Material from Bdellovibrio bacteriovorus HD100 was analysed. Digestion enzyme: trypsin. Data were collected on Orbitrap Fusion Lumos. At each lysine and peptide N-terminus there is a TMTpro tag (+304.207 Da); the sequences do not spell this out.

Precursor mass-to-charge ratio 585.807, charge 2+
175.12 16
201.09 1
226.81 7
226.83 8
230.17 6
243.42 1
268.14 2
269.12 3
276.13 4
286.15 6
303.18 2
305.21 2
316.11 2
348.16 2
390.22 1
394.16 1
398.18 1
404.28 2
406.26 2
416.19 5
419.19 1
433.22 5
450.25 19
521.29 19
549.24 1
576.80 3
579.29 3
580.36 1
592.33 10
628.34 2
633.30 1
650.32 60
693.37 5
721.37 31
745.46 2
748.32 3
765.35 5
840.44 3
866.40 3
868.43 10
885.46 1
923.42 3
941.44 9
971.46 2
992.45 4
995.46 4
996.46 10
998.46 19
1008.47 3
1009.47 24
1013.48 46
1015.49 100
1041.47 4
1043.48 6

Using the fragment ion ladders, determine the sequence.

The precursor has m/z 585.807 and charge 2+, which gives a neutral mass of 1169.599 Da.

y series, reading in from the C-terminus, initial value water plus a proton (19.018):
y1 175.12: +156.10 = R
y2 303.18: +128.06 = Q
y3 450.25: +147.07 = F
y4 579.29: +129.04 = E
y5 650.32: +71.03 = A
y6 765.35: +115.03 = D
From the final y ion to the full peptide (MH+): 405.26 = T with the terminal +304.21

b series, read from the N-terminus, beginning at a proton (1.007):
b1 406.26: +405.25 = T with the terminal +304.21
b2 521.29: +115.03 = D
b3 592.33: +71.04 = A
b4 721.37: +129.04 = E
b5 868.43: +147.06 = F
From the last b ion to the whole peptide (MH+, less water): 284.17 = a gap (could be Q + R, in either order)

The sequence assigned to this spectrum is TDAEFQR, and its computed mass is 1169.600 Da.

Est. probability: 0.99
Peak identities:
175.12 → y1
286.15 → y2-NH3
303.18 → y2
305.21 → tag ion
316.11 → int(DAE)
406.26 → b1
433.22 → y3-NH3
450.25 → y3
521.29 → b2
576.80 → precursor-H2O++
579.29 → y4
592.33 → b3
633.30 → y5-NH3
650.32 → y5
693.37 → a4
721.37 → b4
748.32 → y6-NH3
765.35 → y6
840.44 → a5
868.43 → b5